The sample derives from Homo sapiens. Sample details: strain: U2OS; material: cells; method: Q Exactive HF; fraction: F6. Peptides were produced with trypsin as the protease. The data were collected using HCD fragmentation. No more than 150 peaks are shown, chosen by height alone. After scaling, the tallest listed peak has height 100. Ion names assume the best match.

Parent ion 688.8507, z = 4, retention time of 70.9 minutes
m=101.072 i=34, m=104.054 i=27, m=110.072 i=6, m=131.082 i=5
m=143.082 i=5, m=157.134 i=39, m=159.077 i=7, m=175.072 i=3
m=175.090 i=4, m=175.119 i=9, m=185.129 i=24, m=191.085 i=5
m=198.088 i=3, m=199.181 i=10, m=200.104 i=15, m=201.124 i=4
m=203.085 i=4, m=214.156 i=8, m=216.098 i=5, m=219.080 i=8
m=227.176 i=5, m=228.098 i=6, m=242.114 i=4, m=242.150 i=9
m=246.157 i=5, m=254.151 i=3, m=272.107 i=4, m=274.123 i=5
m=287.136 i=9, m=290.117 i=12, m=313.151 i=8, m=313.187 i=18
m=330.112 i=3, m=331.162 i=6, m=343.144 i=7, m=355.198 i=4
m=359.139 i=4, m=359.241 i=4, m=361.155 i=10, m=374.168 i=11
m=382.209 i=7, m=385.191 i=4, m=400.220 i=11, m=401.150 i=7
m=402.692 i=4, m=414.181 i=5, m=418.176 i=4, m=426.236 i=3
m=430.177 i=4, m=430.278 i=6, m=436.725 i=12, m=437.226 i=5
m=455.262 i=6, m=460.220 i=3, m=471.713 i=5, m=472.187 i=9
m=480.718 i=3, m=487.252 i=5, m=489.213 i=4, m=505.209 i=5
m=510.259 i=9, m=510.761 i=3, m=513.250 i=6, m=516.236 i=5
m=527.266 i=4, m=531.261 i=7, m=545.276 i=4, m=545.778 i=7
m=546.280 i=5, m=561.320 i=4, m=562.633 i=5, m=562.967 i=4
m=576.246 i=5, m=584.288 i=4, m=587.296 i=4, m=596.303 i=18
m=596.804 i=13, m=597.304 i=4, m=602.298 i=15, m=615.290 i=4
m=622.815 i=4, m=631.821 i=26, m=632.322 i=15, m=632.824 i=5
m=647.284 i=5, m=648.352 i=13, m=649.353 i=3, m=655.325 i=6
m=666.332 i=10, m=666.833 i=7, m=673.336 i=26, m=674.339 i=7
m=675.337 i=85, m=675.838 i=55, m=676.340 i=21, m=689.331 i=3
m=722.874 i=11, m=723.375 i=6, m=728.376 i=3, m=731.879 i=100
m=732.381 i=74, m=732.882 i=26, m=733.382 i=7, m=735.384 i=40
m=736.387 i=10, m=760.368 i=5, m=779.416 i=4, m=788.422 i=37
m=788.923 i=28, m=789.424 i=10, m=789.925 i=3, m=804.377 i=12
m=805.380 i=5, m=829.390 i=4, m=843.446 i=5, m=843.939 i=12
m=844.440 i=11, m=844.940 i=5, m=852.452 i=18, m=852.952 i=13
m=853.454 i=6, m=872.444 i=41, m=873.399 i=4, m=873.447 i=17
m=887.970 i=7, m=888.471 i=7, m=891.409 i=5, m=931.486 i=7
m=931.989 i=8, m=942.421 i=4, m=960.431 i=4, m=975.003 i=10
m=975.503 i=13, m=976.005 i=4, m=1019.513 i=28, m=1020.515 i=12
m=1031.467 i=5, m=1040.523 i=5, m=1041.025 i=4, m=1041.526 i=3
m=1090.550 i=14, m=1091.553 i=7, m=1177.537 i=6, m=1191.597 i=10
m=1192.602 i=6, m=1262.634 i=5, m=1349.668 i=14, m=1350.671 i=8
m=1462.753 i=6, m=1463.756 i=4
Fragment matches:
y1 175.119
y2 246.157
y3 359.241
y4 430.278
y5 561.320
y6 648.352
y7 735.384
y8 872.444
y8^2+ 436.725
y9 1019.513
y9^2+ 510.259
y10 1090.550
y10^2+ 545.778
y11 1191.597
y11^2+ 596.303
y12 1262.634
y12^2+ 631.821
y13 1349.668
y13^2+ 675.337
y14 1462.753
y14^2+ 731.879
y15^2+ 788.422
y16^2+ 852.452
y17^2+ 887.970
y18^2+ 931.486
y19^2+ 975.003
y20^2+ 1040.523
b2 185.129
b3 313.187
b4 400.220
b5 531.261
b6 602.298
b7 673.336
b8 804.377
b9 891.409
b12 1177.537
y11-H2O^2+ 587.296
y12-H2O^2+ 622.815
y13-H2O^2+ 666.332
y14-H2O^2+ 722.874
y15-H2O^2+ 779.416
y16-H2O^2+ 843.446
y16-NH3^2+ 843.939
b4-H2O 382.209
b5-H2O 513.250
b6-H2O 584.288
b7-H2O 655.325
b9-H2O 873.399
b10-H2O 960.431
b11-H2O 1031.467
a2 157.134
internal-SA-CO 131.082
internal-AA 143.082
internal-SA 159.077
internal-SS 175.072
internal-MA-CO 175.090
internal-SM-CO 191.085
internal-QS-H2O 198.088
internal-II-CO 199.181
internal-AQ 200.104
internal-IS 201.124
internal-MA 203.085
internal-LQ-CO 214.156
internal-QS 216.098
internal-SM 219.080
internal-II 227.176
internal-LQ 242.150
internal-SMA-H2O 272.107
internal-MAA 274.123
internal-SAQ 287.136
internal-SMA 290.117
internal-SATA 331.162
internal-SMAA 361.155
internal-SSAQ 374.168
internal-QSMA 418.176
internal-LQSM 460.220
imm. Q 101.072
imm. M 104.054
imm. H 110.072
y8^2+ iso1 437.226
y9^2+ iso1 510.761
y10^2+ iso1 546.280
y11^2+ iso1 596.804
y11^2+ iso2 597.304
y12^2+ iso1 632.322
y12^2+ iso2 632.824
y6 iso1 649.353
y13-H2O^2+ iso1 666.833
b7 iso1 674.339
y13^2+ iso1 675.838
y13^2+ iso2 676.340
y14-H2O^2+ iso1 723.375
y14^2+ iso1 732.381
y14^2+ iso2 732.882
y14^2+ iso3 733.382
y7 iso1 736.387
y15^2+ iso1 788.923
y15^2+ iso2 789.424
y15^2+ iso3 789.925
b8 iso1 805.380
y16-NH3^2+ iso1 844.440
y16-NH3^2+ iso2 844.940
y16^2+ iso1 852.952
y16^2+ iso2 853.454
y8 iso1 873.447
y17^2+ iso1 888.471
y18^2+ iso1 931.989
y19^2+ iso1 975.503
y19^2+ iso2 976.005
y9 iso1 1020.515
y20^2+ iso1 1041.025
y20^2+ iso2 1041.526
y10 iso1 1091.553
y11 iso1 1192.602
y13 iso1 1350.671
y14 iso1 1463.756
Likeliest peptide: ALQSMAAMSSAQIISATAFHSSMALAR (99%)
PTMs: none
Chemical formula: C116H194N34O37S3
Calculated mass: 2751.3506 Da
Cleavages seen: 25 of 26
Measured neutral mass: 2751.374 Da